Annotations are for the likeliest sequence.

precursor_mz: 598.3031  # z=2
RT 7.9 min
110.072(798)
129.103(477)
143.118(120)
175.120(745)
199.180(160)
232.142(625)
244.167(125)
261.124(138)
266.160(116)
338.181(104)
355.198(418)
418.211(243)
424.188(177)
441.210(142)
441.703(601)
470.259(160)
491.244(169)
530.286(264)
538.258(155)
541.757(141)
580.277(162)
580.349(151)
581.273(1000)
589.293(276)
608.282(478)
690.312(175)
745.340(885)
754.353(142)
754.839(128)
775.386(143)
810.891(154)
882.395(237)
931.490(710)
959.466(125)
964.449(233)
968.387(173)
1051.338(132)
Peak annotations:
mz,ion
175.120,y1 +R
232.142,y2 +G
608.282,y5 +FND
745.340,y6 +H
882.395,y7 +H
441.703,y7²⁺
491.244,y8²⁺ +V
541.757,y9²⁺ +T
964.449,b8
589.293,precursor-H2O²⁺
338.181,int(TVH)
110.072,imm(H)
Sequence: LTVHHFNDGR (confidence 0.99)
Precursor error: +1.9 ppm | Explained intensity: 47% | Cleavages seen: 7 of 9 | From protein: CoA-substrate-specific enzyme activase domain protein (DEACI_0520, A0A8S0W230) | Taxon: Acididesulfobacillus acetoxydans | Precursor neutral mass: 1194.592 Da | Order taken from the database: F6-D8

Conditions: Species sampled: Acididesulfobacillus acetoxydans. Experimental condition: strain: DSM 29876; material: cells; medium: anoxic basal medium with glycerol and yeast extract; time: mid-exponential phase; treatment: nitrate as electron acceptor (20 mM nitrate). The protease used was trypsin. The instrument in this experiment was Orbitrap Exploris 480; ions were fragmented by HCD.